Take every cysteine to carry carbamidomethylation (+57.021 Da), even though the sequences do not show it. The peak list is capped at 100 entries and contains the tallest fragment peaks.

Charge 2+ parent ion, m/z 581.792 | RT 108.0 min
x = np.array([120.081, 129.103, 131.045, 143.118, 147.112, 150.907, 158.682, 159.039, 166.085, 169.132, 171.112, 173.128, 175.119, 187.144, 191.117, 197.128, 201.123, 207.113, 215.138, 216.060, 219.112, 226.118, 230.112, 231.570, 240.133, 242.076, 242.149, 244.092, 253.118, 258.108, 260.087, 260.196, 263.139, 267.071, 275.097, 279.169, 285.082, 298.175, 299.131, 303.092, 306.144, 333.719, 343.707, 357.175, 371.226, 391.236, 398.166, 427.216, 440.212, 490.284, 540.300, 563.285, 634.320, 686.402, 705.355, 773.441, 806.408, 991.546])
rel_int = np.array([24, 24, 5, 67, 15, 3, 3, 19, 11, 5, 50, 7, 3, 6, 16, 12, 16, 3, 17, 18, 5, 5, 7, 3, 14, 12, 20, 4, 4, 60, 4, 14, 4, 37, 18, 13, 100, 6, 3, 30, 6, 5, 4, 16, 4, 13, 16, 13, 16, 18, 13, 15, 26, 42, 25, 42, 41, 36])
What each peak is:
ion	m/z
y1+	147.112
y2+	260.196
y3+	391.236
y5+	563.285
y6+	634.320
y7+	705.355
y8+	806.408
b1+	159.039
b2+	258.108
b3+	357.175
y1-H2O+	129.103
b4-H2O+	440.212
a1+	131.045
a2+	230.112
int AGD	244.092
int VVTA	371.226
Suggested sequence: [Carbamyl]-DVVTAAGDMLK (probable, 85%)
Theoretical neutral mass: 1161.5700 Da
Bond coverage: 9 of 10
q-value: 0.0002
Source protein: Prosaposin (PSAP, P07602)
Residues: 68-78
Order not fixed by the main ion series: G7-D8

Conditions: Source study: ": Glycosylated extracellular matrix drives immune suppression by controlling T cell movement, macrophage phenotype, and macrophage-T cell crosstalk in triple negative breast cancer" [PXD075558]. Sample: Homo sapiens. The proteins had been digested by trypsin. Acquired on Q Exactive.